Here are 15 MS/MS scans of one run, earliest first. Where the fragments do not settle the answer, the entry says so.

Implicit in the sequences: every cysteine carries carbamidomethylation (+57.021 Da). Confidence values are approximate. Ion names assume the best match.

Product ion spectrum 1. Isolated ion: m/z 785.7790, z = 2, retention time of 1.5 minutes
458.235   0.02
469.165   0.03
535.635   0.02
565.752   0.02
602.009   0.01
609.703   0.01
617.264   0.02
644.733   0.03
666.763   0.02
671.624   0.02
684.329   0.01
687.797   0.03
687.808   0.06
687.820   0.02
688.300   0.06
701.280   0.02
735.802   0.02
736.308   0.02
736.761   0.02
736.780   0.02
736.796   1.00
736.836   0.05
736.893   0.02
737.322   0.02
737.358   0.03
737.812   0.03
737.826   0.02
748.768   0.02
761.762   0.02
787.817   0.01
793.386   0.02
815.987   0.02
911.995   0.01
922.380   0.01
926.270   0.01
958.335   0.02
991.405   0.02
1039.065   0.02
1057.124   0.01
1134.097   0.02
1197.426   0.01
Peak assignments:
- prec-H3PO4²⁺, 736.796
Leading candidate: SS(ph)LSNNECGS(ph)LDK (prob. 15%); or S(ph)SLSNNECGS(ph)LDK (prob. 10%); or SSLS(ph)NNECGS(ph)LDK (prob. 10%); or S(ph)SLS(ph)NNECGSLDK (prob. 10%)

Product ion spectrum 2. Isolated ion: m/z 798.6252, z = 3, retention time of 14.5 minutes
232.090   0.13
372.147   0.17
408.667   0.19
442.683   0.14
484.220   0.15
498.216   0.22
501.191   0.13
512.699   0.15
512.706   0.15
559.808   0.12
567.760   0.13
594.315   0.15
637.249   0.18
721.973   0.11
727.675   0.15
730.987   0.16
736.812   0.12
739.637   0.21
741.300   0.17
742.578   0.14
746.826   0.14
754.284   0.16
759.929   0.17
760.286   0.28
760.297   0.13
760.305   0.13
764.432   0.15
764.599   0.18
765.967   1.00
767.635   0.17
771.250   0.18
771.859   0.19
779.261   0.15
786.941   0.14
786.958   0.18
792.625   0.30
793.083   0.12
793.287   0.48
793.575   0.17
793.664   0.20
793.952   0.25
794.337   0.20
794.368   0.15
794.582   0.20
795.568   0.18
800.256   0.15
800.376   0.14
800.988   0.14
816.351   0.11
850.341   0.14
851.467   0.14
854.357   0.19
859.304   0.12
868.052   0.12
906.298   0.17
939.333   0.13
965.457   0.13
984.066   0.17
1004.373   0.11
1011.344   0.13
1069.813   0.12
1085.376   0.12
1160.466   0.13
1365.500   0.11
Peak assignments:
- y3, 372.147
- b7²⁺, 408.667
- y4, 501.191
- y8²⁺, 512.706
- prec-H3PO4³⁺, 765.967
- prec-H2O³⁺, 792.625
- b7, 816.351
- y16²⁺, 1011.344
Leading candidate: EKDEANEES(ph)EEEKS(ph)VEESH (prob. 80%); or EKDEANEESEEEKS(ph)VEES(ph)H (prob. 5%)
Source protein: Protein FAM161A (FAM161A, Q3B820) | Location: 642-660

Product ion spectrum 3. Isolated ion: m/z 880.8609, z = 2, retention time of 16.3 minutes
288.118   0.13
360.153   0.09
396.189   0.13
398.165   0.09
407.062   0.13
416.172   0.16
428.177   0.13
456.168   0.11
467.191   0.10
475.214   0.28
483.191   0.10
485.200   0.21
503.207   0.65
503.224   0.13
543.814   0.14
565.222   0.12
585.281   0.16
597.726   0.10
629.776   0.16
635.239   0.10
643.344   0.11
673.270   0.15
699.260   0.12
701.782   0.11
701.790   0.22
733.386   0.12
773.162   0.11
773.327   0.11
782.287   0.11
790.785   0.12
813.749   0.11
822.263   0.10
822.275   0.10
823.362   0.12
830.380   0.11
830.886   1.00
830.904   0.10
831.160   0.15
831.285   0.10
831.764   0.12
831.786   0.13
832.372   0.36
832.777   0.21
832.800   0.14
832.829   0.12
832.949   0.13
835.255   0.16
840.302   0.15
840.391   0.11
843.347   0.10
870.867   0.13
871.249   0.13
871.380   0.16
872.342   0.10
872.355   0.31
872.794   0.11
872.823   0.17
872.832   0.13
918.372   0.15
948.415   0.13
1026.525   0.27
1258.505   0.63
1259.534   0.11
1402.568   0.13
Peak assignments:
- b3, 288.118
- b5-H2O, 398.165
- b5, 416.172
- internal SPDQ, 428.177
- a6, 475.214
- b6-H2O, 485.200
- b6, 503.207
- y5, 673.270
- y13²⁺, 701.782
- b9, 843.347
- prec-NH3²⁺, 872.342
- y8, 918.372
- y11, 1258.505
- y13, 1402.568
Leading candidate: SEAAGSPDQGSTY(ph)SPAR (prob. 80%); or SEAAGSPDQGSTYS(ph)PAR (prob. 10%)
Source protein: Chloride channel CLIC-like protein 1 (CLCC1, Q96S66) | Location: 519-535

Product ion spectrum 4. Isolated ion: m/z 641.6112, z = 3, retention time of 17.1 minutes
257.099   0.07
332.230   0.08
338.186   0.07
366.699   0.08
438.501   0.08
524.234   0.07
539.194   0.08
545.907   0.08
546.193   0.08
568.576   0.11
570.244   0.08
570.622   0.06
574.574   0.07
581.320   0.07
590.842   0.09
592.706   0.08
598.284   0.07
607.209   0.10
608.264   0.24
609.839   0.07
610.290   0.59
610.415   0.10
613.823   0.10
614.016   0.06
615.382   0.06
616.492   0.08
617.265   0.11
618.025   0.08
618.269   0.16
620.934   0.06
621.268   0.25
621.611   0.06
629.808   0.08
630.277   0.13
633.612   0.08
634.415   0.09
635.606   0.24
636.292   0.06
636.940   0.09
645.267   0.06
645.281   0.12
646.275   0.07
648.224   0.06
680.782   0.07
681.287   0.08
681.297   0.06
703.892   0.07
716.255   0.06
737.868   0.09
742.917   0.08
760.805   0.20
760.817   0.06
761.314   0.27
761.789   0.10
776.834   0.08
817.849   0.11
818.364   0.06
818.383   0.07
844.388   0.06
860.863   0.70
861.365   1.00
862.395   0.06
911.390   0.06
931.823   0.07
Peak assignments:
- prec-H2O³⁺, 635.606
- y11²⁺, 645.281
- y4, 648.224
- y12²⁺, 680.782
- y12²⁺ M+1, 681.287
- y13²⁺, 760.805
- y13²⁺ M+1, 761.314
- y15²⁺, 860.863
- y15²⁺ M+1, 861.365
- y16²⁺, 911.390
Leading candidate: TTSLCAGPSASKNEY(ph)EK (prob. 85%)
Elemental formula: C76H124N21O33PS | Source protein: Kanadaptin (SLC4A1AP, Q9BWU0) | Location: 672-688

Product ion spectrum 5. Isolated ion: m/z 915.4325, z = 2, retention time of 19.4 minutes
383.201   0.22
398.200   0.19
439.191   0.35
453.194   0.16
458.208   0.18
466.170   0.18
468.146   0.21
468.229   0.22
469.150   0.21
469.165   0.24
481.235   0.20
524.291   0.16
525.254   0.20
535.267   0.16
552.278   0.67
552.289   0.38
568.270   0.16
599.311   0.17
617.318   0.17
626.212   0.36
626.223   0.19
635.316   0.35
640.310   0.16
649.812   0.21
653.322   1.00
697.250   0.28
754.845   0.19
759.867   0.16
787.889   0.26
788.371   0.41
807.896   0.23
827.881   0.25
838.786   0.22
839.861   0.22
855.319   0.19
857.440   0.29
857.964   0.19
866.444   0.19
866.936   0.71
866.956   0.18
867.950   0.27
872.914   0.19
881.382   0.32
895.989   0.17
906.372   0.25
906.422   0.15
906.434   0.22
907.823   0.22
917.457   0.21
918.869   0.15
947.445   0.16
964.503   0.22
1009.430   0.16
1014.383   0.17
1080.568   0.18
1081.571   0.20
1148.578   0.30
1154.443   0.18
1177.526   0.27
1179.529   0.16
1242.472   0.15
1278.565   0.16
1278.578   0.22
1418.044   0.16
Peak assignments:
- internal TPAQ, 398.200
- y3, 453.194
- b6, 481.235
- b7, 552.278
- b8-H2O, 635.316
- b8, 653.322
- prec-H3PO4²⁺, 866.444
- y8, 881.382
- prec-H2O²⁺, 906.422
- y9, 1009.430
- b13, 1148.578
- y11, 1177.526
- y12, 1278.578
Leading candidate: SPAGPAATPAQAQAAST(ph)PR (prob. 45%); or SPAGPAATPAQAQAAS(ph)TPR (prob. 40%)
Source protein: Treacle protein (TCOF1, Q13428) | Location: 967-985

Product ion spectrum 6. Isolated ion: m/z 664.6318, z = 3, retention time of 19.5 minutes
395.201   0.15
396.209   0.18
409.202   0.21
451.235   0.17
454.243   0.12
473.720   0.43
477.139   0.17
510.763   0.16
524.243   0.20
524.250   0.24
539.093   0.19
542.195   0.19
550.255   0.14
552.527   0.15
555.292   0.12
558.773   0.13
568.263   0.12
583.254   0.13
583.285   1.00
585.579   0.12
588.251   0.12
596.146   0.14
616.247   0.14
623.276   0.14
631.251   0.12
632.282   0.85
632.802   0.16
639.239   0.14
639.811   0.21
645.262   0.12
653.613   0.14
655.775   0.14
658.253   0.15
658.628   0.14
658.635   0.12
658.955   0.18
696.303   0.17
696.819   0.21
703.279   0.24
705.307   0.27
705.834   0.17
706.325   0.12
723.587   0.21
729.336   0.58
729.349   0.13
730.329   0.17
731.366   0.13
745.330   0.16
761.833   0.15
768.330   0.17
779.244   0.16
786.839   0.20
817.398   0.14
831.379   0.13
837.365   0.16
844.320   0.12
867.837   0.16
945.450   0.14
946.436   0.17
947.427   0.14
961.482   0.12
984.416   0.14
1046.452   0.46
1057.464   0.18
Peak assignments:
- b7²⁺, 409.202
- b4, 454.243
- b8²⁺, 473.720
- b9²⁺, 524.243
- a5, 555.292
- b5, 583.285
- y9²⁺, 588.251
- b11-H2O²⁺, 623.276
- y4, 632.282
- prec-H2O³⁺, 658.628
- prec-NH3³⁺, 658.955
- y11-H2O²⁺, 696.303
- y11²⁺, 705.307
- y5, 729.336
- b7, 817.398
- b14-NH3²⁺, 844.320
- b8, 946.436
- y8, 1046.452
Leading candidate: REPAEPHETSEPTY(ph)LR (prob. 90%)
Elemental formula: C82H127N24O32P | Source protein: Methylcytosine dioxygenase TET2 (TET2, Q6N021) | Location: 1951-1966

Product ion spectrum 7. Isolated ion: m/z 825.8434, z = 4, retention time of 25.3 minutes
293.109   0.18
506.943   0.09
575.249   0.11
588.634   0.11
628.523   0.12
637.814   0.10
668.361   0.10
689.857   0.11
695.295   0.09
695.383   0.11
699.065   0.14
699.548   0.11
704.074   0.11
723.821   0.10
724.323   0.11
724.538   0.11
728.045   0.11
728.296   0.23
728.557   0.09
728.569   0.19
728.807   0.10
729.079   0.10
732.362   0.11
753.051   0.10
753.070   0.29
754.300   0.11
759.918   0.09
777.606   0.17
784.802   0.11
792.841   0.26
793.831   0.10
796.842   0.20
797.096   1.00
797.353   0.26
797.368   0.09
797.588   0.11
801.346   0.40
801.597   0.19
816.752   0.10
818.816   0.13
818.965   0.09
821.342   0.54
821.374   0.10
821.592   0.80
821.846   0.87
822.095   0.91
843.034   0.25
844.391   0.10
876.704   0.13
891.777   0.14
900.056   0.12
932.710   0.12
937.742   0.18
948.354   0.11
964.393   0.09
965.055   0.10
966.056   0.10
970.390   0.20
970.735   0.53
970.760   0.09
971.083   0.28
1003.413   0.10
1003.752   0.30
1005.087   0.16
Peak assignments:
- b2, 293.109
- y12³⁺, 506.943
- b5-H3PO4, 575.249
- y11²⁺, 695.383
- y23⁴⁺, 728.045
- y23⁴⁺ M+1, 728.296
- y12²⁺, 759.918
- prec-H3PO4⁴⁺, 801.346
- prec-H3PO4⁴⁺ M+1, 801.597
- prec-H2O⁴⁺, 821.342
- prec-NH3⁴⁺, 821.592
- prec-NH3⁴⁺ M+1, 821.846
- prec-NH3⁴⁺ M+2, 822.095
- y20³⁺, 843.034
- y21³⁺, 876.704
- b14²⁺, 891.777
- y23³⁺, 970.390
- y24³⁺, 1003.413
- y24³⁺ M+1, 1003.752
Leading candidate: EYVNS(ph)TSEES(ph)HDEDEIRPVQQQDLHR (prob. 15%); or EYVNS(ph)TS(ph)EESHDEDEIRPVQQQDLHR (prob. 15%); or EYVNSTS(ph)EES(ph)HDEDEIRPVQQQDLHR (prob. 10%); or EYVNS(ph)T(ph)SEESHDEDEIRPVQQQDLHR (prob. 5%)

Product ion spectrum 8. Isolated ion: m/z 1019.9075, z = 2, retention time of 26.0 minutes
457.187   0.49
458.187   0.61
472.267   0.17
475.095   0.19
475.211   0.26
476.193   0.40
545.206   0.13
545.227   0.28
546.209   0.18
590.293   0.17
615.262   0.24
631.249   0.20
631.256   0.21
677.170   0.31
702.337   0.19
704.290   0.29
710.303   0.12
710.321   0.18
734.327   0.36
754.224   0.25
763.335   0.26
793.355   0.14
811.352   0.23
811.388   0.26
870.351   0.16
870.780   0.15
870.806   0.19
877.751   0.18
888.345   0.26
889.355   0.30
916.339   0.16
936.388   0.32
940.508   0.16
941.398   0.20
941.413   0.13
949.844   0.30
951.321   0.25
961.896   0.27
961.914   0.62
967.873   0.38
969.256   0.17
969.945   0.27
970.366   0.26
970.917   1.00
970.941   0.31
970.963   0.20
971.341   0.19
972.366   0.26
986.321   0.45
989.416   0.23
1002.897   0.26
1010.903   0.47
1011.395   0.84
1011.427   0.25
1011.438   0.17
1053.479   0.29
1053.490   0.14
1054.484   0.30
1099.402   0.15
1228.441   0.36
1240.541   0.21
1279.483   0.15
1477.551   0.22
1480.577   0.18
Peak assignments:
- b4-H2O, 457.187
- b6-H3PO4, 631.249
- y5, 710.303
- y6, 811.352
- b9-H3PO4, 888.345
- prec-H3PO4²⁺, 970.917
- b9, 986.321
- prec-H2O²⁺, 1010.903
- y8, 1053.479
- y8 M+1, 1054.484
- b10, 1099.402
- b11, 1228.441
Leading candidate: CQSVSS(ph)AGELETENYER (prob. 45%); or CQSVS(ph)SAGELETENYER (prob. 35%); or CQS(ph)VSSAGELETENYER (prob. 10%)
Source protein: Trimethylguanosine synthase (TGS1, Q96RS0) | Location: 573-589

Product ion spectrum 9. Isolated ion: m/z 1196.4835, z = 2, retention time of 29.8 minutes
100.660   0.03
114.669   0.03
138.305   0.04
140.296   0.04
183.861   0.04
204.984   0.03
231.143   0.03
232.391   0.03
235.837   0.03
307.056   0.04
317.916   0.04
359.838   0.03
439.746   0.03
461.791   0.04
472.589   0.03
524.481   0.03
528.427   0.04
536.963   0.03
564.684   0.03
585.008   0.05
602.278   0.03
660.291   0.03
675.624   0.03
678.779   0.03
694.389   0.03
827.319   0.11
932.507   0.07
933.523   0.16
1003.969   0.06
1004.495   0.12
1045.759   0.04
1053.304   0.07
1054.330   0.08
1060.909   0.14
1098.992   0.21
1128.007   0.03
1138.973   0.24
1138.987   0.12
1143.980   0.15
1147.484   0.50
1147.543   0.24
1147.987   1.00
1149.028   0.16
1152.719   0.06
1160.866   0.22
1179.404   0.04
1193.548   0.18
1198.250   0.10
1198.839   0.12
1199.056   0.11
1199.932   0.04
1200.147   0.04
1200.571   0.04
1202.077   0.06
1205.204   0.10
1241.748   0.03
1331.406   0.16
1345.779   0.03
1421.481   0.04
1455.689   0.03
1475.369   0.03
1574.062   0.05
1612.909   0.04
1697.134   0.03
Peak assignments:
- y9, 932.507
- b9, 1053.304
- prec-H3PO4²⁺, 1147.484
- prec-H3PO4²⁺ M+1, 1147.987
- b11, 1331.406
Leading candidate: T(ph)GSTSS(ph)KEDDYESDAATIVQK (prob. 15%); or T(ph)GSTS(ph)SKEDDYESDAATIVQK (prob. 10%); or T(ph)GS(ph)TSSKEDDYESDAATIVQK (prob. 10%); or T(ph)GST(ph)SSKEDDYESDAATIVQK (prob. 5%)

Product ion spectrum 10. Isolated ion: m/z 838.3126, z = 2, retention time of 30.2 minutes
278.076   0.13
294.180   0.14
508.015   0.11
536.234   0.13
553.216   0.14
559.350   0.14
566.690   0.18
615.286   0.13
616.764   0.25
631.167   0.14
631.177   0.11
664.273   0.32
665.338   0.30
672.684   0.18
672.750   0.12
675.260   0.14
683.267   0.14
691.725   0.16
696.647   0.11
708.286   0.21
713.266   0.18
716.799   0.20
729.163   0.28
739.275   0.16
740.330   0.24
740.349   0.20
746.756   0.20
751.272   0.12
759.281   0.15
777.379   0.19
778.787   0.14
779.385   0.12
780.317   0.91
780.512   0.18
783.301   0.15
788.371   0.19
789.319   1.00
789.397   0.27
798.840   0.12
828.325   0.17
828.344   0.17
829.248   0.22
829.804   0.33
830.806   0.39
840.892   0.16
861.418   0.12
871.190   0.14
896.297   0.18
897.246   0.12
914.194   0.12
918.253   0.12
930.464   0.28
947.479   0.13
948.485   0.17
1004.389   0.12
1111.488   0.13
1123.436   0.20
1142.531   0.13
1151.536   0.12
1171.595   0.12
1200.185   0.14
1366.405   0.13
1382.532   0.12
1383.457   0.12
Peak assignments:
- y2, 294.180
- b6-H3PO4, 631.177
- y12-H3PO4²⁺, 664.273
- y5, 665.338
- b12²⁺, 691.725
- y12²⁺, 713.266
- b6, 729.163
- y6, 779.385
- prec-H3PO4²⁺, 789.319
- prec-NH3²⁺, 829.804
- b8, 897.246
- y8-NH3, 930.464
- y8, 947.479
Leading candidate: YSS(ph)SGS(ph)PANSFHFK (prob. 30%); or YSSS(ph)GS(ph)PANSFHFK (prob. 25%); or Y(ph)SSSGS(ph)PANSFHFK (prob. 10%); or YSS(ph)S(ph)GSPANSFHFK (prob. 10%)

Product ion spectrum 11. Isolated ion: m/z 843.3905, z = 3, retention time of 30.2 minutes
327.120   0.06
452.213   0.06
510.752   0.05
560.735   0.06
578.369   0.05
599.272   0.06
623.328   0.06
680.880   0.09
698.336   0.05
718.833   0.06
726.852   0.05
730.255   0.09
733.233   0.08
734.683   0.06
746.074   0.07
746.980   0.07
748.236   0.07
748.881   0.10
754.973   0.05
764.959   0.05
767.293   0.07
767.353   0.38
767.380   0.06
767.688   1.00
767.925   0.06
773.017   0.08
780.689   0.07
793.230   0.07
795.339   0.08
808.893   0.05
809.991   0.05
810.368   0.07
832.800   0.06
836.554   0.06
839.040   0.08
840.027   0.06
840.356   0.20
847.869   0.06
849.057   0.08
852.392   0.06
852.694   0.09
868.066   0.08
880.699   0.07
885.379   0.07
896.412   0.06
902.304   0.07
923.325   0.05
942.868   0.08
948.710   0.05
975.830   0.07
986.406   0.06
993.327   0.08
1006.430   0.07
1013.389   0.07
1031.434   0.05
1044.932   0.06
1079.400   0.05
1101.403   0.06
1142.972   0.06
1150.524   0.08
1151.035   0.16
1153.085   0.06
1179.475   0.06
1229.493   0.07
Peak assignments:
- b6, 599.272
- b7, 698.336
- y21³⁺, 767.353
- y21³⁺ M+1, 767.688
- y22³⁺, 810.368
- b9-H2O, 896.412
- y21²⁺, 1150.524
- y21²⁺ M+1, 1151.035
Leading candidate: VEPADSVESSPPSITHS(ph)PQNELK (prob. 45%); or VEPADSVESS(ph)PPSITHSPQNELK (prob. 5%)

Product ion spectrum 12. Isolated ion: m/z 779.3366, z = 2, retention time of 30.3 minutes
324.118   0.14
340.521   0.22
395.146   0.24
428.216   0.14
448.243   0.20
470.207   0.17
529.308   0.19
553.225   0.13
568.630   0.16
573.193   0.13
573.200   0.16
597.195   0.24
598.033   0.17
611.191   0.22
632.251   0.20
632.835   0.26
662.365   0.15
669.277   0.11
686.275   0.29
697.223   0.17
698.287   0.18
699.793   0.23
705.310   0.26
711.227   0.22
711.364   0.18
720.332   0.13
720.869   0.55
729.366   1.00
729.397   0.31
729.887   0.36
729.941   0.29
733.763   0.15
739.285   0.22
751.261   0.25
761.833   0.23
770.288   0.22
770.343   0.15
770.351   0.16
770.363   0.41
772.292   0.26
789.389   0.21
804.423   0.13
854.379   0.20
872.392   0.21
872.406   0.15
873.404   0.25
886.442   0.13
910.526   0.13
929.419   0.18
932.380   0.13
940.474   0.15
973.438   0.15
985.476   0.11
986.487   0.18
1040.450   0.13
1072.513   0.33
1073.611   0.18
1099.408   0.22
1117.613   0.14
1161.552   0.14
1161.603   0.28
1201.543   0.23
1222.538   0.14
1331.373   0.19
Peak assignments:
- b4, 573.193
- b5, 686.275
- prec-H2O²⁺, 770.343
- y7-H2O, 854.379
- y7, 872.392
- b7-H2O, 932.380
- y8, 985.476
- y9, 1072.513
- y10, 1201.543
Leading candidate: LY(ph)ESLTYSQMSR (prob. 90%)
Elemental formula: C64H101N16O25PS | Source protein: Chromodomain-helicase-DNA-binding protein 6 (CHD6, Q8TD26) | Location: 1639-1650

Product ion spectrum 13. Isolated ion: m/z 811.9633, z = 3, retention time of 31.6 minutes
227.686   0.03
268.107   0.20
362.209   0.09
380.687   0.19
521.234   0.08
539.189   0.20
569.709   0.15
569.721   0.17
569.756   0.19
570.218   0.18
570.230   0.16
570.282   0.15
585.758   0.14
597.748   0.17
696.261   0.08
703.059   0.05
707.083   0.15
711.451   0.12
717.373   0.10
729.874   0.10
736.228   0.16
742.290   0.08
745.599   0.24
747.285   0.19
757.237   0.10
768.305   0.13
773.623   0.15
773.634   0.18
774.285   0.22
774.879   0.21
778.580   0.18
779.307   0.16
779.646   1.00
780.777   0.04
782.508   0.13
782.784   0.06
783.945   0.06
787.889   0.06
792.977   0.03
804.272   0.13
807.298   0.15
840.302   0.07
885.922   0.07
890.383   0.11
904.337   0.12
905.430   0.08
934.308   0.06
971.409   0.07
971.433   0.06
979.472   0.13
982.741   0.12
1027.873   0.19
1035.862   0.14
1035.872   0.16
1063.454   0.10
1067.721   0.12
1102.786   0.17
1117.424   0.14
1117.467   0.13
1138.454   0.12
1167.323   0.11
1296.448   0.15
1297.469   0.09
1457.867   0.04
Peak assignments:
- y9²⁺, 569.721
- y9²⁺ M+1, 570.218
- y5, 742.290
- y18³⁺, 774.285
- prec-H3PO4³⁺, 779.307
- y13²⁺, 840.302
- y16²⁺, 1035.872
- y17²⁺, 1117.424
- y9, 1138.454
- b10, 1296.448
Leading candidate: (ac)-ASYFDEHDCEPSDPEQET(ph)R (prob. 70%); or (ac)-ASYFDEHDCEPS(ph)DPEQETR (prob. 20%)
Source protein: E3 ubiquitin-protein ligase RNF181 (RNF181, Q9P0P0) | Location: 2-20

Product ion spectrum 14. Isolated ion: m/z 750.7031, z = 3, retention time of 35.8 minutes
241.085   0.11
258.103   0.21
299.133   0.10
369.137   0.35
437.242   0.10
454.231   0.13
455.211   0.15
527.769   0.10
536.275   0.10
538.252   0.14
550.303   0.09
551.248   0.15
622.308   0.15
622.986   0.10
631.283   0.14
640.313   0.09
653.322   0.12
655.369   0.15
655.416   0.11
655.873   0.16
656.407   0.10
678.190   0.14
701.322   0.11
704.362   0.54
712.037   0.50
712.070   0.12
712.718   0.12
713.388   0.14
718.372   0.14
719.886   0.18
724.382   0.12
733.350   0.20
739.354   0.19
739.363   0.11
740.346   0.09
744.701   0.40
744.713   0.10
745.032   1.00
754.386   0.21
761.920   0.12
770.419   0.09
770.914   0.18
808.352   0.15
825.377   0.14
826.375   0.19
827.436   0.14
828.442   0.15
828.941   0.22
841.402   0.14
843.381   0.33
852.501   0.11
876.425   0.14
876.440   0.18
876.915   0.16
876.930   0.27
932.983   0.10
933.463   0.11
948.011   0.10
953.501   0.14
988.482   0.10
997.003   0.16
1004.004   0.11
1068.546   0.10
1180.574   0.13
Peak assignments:
- b2-NH3, 241.085
- b2, 258.103
- b3-NH3, 369.137
- internal PLED, 455.211
- y10-H3PO4²⁺, 550.303
- y5-H2O, 622.308
- y5, 640.313
- y12-H3PO4²⁺, 655.369
- y6-H3PO4, 655.416
- y12-H3PO4²⁺ M+1, 655.873
- y12²⁺, 704.362
- y13-H3PO4²⁺, 719.886
- prec-H2O³⁺, 744.701
- prec-NH3³⁺, 745.032
- y14-H3PO4²⁺, 770.419
- b7-H2O, 825.377
- y15-H3PO4²⁺, 827.436
- b7, 843.381
- y15²⁺, 876.425
- y15²⁺ M+1, 876.930
- y16²⁺, 932.983
- y17-H3PO4²⁺, 948.011
- y8, 953.501
- y17-NH3²⁺, 988.482
- y17²⁺, 997.003
- y9, 1068.546
Leading candidate: QEQINTEPLEDTVLS(ph)PTKK (prob. 85%); or QEQINTEPLEDTVLSPT(ph)KK (prob. 10%)
Elemental formula: C93H157N24O38P | Source protein: DNA-directed RNA polymerase I subunit RPA34 (POLR1G, O15446) | Location: 271-289

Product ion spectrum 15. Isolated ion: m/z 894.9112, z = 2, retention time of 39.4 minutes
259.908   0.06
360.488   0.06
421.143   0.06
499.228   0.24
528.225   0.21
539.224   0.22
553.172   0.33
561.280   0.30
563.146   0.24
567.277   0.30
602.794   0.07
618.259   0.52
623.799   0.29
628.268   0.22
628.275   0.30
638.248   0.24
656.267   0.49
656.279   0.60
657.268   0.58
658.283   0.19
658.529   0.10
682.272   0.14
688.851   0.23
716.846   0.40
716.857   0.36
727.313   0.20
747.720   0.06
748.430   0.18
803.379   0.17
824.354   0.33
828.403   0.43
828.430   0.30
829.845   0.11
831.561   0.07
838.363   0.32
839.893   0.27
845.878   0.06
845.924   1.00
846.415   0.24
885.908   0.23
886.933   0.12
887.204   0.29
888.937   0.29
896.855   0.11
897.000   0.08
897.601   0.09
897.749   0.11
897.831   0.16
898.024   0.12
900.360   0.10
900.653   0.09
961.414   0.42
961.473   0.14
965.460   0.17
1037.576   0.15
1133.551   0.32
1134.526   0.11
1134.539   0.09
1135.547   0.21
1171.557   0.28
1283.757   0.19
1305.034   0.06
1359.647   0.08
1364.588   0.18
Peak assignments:
- y9²⁺, 567.277
- y4, 618.259
- a5, 628.275
- b5-H2O, 638.248
- b5, 656.267
- y12²⁺, 716.857
- b7, 824.354
- y6, 828.403
- y13-NH3²⁺, 829.845
- y13²⁺, 838.363
- prec-H3PO4²⁺, 845.924
- prec-H2O²⁺, 885.908
- b8, 961.414
- y7, 965.460
- y9, 1133.551
- b10, 1171.557
Leading candidate: LY(ph)GLEPAHPLLY(ph)SR (prob. 90%)
Elemental formula: C77H119N19O26P2 | Source protein: Probable fibrosin-1 (FBRS, Q9HAH7) | Location: 395-408

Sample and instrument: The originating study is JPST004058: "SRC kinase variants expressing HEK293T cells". The biological source of the sample is Homo sapiens. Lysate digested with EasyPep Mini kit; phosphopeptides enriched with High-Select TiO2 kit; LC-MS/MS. Sample conditions: strain: HEK293T; material: cell lysate; extract: TiO2 phosphopeptide enrichment. Protease used: trypsin.